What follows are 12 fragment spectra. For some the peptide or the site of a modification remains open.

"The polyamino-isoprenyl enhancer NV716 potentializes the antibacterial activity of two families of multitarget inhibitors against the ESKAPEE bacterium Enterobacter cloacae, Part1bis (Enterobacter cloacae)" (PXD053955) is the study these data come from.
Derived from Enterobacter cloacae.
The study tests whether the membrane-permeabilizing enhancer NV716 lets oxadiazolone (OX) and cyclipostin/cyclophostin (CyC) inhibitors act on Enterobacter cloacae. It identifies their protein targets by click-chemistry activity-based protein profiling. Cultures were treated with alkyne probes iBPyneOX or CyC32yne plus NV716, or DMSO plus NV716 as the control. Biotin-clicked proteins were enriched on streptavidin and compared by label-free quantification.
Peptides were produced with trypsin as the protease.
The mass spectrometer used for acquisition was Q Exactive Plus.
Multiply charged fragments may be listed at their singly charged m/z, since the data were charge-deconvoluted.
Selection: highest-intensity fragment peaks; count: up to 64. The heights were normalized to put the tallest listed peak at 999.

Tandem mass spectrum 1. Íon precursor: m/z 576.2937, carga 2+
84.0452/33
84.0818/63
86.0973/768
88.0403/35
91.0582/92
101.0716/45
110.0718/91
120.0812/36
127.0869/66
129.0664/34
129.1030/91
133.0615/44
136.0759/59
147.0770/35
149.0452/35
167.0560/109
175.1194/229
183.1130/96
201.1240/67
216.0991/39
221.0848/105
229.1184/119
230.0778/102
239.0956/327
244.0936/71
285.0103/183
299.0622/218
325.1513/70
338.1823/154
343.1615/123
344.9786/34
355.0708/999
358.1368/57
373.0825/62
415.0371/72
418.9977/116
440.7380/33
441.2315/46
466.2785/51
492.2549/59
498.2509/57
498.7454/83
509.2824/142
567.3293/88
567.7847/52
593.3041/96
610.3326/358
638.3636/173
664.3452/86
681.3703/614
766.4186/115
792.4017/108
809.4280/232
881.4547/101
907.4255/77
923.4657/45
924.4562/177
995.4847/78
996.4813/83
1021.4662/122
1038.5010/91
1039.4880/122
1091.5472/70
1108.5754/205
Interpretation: none found

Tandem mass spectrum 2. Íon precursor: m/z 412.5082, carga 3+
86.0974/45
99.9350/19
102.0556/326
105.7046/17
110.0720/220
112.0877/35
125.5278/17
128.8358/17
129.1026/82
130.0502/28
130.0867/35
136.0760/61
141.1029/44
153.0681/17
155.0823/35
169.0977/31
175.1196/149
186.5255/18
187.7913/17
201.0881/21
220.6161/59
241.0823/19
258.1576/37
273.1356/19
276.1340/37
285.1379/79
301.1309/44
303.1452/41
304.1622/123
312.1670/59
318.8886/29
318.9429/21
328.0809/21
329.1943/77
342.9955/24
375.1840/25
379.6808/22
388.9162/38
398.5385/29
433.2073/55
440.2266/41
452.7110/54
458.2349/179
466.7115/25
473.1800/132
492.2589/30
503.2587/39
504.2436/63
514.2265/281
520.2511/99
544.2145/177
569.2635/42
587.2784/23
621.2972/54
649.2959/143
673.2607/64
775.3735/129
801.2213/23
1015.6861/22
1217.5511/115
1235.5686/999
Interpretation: unidentified

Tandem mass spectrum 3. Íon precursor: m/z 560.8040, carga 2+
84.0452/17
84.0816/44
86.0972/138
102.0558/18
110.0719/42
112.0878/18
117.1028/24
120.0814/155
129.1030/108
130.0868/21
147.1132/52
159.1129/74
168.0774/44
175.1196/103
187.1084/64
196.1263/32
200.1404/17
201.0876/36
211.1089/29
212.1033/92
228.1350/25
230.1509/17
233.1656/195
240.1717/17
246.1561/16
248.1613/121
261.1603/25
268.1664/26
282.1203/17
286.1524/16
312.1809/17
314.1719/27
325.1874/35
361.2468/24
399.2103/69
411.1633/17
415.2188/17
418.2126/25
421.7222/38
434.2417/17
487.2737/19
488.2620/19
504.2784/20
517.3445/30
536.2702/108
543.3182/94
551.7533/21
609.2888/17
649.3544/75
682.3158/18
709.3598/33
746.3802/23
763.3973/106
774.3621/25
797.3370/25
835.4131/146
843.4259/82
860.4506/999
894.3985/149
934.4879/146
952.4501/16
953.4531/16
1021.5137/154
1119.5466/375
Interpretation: FLPNLHSHR 99%
Backbone bonds with an ion: 8 of 8
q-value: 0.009
Identified fragments:
86.0972 → imm L/I
110.0719 → imm H
112.0878 → imm R-NH3
120.0814 → imm F
175.1196 → y1
200.1404 → NL-CO internal
212.1033 → PN internal
228.1350 → NL internal
233.1656 → a2
261.1603 → b2
312.1809 → y2
325.1874 → LPN internal
399.2103 → y3
421.7222 → y7-H2O²⁺
487.2737 → y8²⁺
536.2702 → y4
649.3544 → y5
763.3973 → y6
843.4259 → y7-NH3
860.4506 → y7

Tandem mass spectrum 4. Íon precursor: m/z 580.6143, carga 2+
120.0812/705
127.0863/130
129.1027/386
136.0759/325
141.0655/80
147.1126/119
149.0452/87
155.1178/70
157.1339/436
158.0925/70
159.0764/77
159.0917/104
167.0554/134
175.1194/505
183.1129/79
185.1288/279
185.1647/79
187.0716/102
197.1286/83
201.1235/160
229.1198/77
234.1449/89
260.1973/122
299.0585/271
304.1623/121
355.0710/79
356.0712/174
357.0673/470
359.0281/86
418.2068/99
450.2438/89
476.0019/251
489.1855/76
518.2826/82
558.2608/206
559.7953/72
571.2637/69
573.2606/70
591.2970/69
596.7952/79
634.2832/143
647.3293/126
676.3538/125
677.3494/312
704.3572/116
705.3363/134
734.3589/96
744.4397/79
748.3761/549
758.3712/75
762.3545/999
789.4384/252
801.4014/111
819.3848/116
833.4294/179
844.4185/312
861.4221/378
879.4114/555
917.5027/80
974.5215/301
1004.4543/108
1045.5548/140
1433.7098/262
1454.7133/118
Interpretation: unknown

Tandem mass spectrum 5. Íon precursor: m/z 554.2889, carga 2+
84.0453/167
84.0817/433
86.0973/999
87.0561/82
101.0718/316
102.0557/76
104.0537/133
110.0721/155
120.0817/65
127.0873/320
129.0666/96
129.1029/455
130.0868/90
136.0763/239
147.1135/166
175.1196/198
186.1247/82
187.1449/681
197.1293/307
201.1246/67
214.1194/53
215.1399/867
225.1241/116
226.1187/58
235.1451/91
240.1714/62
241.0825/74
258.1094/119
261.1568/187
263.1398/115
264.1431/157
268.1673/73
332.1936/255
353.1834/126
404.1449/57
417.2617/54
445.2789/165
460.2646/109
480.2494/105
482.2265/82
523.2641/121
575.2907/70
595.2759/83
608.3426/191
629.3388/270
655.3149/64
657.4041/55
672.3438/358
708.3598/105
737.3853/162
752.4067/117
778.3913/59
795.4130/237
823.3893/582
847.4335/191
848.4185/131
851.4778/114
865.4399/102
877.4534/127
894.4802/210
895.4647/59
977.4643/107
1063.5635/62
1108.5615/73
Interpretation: EIQEYLANK 99%
Backbone bonds with an ion: 7 of 8
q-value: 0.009
Identified fragments:
84.0453 → imm E-H2O
84.0817 → imm K-NH3
86.0973 → imm L/I
87.0561 → imm N
101.0718 → imm Q
102.0557 → a1
129.1029 → y1-H2O
130.0868 → y1-NH3
136.0763 → imm Y
147.1135 → y1
215.1399 → a2
225.1241 → b2-H2O
261.1568 → y2
332.1936 → y3
353.1834 → b3-H2O
445.2789 → y4
482.2265 → b4-H2O
608.3426 → y5
737.3853 → y6
848.4185 → y7-NH3
865.4399 → y7

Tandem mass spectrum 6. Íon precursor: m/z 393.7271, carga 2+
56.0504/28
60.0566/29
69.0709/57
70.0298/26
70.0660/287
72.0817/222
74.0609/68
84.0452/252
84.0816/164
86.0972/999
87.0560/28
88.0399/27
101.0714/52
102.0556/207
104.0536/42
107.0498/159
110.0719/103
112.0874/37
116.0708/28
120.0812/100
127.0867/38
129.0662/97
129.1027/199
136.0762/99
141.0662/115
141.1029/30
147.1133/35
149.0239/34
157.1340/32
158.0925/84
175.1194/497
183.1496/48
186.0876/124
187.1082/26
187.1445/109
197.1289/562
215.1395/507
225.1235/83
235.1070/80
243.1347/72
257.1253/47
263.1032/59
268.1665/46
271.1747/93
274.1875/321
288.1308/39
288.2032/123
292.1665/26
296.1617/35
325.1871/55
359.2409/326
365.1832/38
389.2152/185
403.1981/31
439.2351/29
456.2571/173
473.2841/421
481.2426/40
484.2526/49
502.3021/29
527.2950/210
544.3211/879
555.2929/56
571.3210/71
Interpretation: ELANAIR 85%
Backbone bonds with an ion: 5 of 6
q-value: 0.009
Identified fragments:
84.0452 → imm E-H2O
86.0972 → imm L/I
87.0560 → imm N
102.0556 → a1
112.0874 → imm R-NH3
158.0925 → y1-NH3
175.1194 → y1
186.0876 → AN internal
215.1395 → a2
225.1235 → b2-H2O
243.1347 → b2
257.1253 → ANA internal
271.1747 → y2-NH3
288.2032 → y2
296.1617 → b3-H2O
359.2409 → y3
456.2571 → y4-NH3
473.2841 → y4
481.2426 → b5-H2O
527.2950 → y5-NH3
544.3211 → y5

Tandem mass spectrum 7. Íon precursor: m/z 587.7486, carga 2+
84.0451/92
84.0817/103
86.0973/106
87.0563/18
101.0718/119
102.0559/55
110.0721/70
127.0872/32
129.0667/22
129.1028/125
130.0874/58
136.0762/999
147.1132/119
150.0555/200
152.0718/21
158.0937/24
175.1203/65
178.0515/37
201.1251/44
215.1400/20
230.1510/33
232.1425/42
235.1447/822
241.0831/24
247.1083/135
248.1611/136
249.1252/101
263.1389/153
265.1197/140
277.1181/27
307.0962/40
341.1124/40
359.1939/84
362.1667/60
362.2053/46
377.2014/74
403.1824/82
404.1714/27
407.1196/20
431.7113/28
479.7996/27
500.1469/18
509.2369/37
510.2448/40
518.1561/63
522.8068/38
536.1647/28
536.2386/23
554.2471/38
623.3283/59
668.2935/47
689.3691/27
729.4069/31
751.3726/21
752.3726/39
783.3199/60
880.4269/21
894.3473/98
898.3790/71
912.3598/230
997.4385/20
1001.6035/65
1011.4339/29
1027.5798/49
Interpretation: unknown

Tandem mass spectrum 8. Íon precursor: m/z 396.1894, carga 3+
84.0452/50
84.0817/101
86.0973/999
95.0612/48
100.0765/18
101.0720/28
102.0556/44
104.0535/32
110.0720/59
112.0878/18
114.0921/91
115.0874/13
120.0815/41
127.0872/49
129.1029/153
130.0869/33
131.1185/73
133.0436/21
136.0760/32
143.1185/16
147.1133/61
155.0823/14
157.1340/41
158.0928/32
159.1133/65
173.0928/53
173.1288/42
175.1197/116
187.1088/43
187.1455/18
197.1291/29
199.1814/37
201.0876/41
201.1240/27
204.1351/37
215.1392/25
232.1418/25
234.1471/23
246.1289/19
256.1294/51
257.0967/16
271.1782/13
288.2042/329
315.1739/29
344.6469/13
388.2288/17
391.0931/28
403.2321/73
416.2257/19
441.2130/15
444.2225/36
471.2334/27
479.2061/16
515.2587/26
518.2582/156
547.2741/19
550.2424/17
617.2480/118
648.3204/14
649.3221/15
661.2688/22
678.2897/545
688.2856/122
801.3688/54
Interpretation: none found

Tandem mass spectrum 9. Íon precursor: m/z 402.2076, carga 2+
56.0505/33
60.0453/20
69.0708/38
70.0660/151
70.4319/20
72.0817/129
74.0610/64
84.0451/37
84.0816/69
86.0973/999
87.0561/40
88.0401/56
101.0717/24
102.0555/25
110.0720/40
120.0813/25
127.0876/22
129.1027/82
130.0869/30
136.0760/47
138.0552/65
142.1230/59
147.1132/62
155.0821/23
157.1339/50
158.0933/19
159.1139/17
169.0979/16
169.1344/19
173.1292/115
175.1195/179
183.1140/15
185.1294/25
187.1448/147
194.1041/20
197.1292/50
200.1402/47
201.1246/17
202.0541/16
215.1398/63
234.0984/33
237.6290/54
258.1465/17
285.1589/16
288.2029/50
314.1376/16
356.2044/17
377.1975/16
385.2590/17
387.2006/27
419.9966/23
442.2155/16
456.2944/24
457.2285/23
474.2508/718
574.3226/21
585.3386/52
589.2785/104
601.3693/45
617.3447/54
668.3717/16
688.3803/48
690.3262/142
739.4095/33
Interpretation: ITDPAMR 75%
Identified fragments:
70.0660 → imm P
74.0610 → imm T
86.0973 → imm L/I
88.0401 → imm D
158.0933 → y1-NH3
169.0979 → PA internal
175.1195 → y1
187.1448 → a2
197.1292 → b2-H2O
215.1398 → b2
237.6290 → y4²⁺
314.1376 → TDP internal
377.1975 → y3
457.2285 → y4-NH3
474.2508 → y4
589.2785 → y5
690.3262 → y6

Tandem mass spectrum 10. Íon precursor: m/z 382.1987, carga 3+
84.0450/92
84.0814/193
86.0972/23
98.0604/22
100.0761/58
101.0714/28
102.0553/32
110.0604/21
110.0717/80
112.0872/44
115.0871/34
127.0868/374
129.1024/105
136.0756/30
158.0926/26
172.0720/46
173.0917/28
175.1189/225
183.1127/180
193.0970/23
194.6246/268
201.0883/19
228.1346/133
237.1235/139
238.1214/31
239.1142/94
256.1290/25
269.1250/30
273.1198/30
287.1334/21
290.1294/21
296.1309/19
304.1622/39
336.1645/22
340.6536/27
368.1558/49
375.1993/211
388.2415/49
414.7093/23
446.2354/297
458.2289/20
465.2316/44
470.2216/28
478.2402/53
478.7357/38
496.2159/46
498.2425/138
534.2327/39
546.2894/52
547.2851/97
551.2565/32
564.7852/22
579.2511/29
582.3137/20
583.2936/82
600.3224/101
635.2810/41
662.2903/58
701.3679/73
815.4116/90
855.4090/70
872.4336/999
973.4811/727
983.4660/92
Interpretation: QNAARTQAER 55%
Identified fragments:
84.0450 → imm E-H2O
101.0714 → a1
102.0553 → imm E
112.0872 → imm R-NH3
158.0926 → y1-NH3
175.1189 → y1
287.1334 → y2-NH3
296.1309 → b3-H2O
304.1622 → y2
368.1558 → b4-NH3
375.1993 → y3

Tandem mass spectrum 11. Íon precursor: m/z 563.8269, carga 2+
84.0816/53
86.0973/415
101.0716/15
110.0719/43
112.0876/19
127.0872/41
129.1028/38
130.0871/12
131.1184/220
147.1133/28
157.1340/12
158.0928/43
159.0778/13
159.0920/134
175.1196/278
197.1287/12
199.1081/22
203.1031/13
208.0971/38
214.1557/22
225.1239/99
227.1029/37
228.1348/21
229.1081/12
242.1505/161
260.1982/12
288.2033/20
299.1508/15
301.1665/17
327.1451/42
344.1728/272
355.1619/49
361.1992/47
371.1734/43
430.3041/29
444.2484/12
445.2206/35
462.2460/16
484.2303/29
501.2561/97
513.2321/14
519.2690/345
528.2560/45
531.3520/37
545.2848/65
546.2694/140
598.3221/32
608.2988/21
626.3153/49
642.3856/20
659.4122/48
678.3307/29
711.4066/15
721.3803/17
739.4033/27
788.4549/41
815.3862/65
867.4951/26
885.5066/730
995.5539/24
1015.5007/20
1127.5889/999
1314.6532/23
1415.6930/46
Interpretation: LQPEQTGLLK 99%
Backbone bonds with an ion: 7 of 9
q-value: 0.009
Identified fragments:
84.0816 → imm K-NH3
86.0973 → imm L/I
101.0716 → imm Q
129.1028 → y1-H2O
130.0871 → y1-NH3
147.1133 → y1
214.1557 → a2
225.1239 → b2-NH3
242.1505 → b2
260.1982 → y2
355.1619 → QPE internal
430.3041 → y4
513.2321 → PEQTG internal
531.3520 → y5
626.3153 → PEQTGL internal
642.3856 → y6-NH3
659.4122 → y6
788.4549 → y7
867.4951 → y8-H2O
885.5066 → y8
995.5539 → y9-H2O

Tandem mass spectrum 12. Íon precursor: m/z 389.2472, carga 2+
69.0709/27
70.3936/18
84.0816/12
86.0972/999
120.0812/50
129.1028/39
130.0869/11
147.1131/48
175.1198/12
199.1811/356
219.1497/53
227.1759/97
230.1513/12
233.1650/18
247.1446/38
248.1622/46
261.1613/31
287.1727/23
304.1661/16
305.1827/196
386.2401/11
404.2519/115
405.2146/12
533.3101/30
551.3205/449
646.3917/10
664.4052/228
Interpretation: ILFVGTK 98%
Backbone bonds with an ion: 6 of 6
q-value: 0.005
Identified fragments:
84.0816 → imm K-NH3
86.0972 → imm L/I
120.0812 → imm F
129.1028 → y1-H2O
130.0869 → y1-NH3
147.1131 → y1
199.1811 → a2
219.1497 → FV-CO internal
227.1759 → b2
230.1513 → y2-H2O
233.1650 → LF-CO internal
247.1446 → FV internal
248.1622 → y2
261.1613 → LF internal
287.1727 → y3-H2O
304.1661 → FVG internal
305.1827 → y3
386.2401 → y4-H2O
404.2519 → y4
405.2146 → FVGT internal
533.3101 → y5-H2O
551.3205 → y5
646.3917 → y6-H2O
664.4052 → y6